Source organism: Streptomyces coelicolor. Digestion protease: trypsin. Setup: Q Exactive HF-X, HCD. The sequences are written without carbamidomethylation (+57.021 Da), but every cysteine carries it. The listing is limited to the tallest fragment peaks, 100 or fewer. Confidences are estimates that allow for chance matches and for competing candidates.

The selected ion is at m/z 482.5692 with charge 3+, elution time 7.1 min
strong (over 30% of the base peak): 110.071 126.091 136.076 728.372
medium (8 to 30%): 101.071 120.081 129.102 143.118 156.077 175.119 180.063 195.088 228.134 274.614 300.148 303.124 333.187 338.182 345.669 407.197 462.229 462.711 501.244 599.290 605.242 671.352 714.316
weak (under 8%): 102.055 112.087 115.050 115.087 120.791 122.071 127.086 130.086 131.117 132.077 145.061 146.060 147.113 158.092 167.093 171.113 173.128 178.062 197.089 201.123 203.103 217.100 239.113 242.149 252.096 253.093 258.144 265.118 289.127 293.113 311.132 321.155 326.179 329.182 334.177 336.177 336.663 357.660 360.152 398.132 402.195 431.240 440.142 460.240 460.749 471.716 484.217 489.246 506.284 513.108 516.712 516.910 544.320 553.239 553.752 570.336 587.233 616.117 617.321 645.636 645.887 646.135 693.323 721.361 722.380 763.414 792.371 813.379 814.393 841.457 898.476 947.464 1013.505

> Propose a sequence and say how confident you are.
GHTHDGLGK(ac)YYR
Probability: 99%

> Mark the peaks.
126.091 is imm K(ac)-NH3, 728.372 is y5, 136.076 is imm Y, 110.071 is imm H, 501.244 is y3, 143.118 is imm K(ac), 175.119 is y1, 303.124 is b6++, 195.088 is b2, 274.614 is b5++, 338.182 is y2, 228.134 is internal GLG, 605.242 is b6, 671.352 is y4, 167.093 is a2, 898.476 is y7, 158.092 is y1-NH3, 217.100 is b4++, 321.155 is y2-NH3, 587.233 is b6-H2O, 112.087 is imm R-NH3, 841.457 is y6, 1013.505 is y8, 336.177 is y4++, 484.217 is y3-NH3

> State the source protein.
Myo-inositol-1-phosphate synthase GAPDH-like domain-containing protein (SCO3899, Q9X8T5), residues 94 to 105.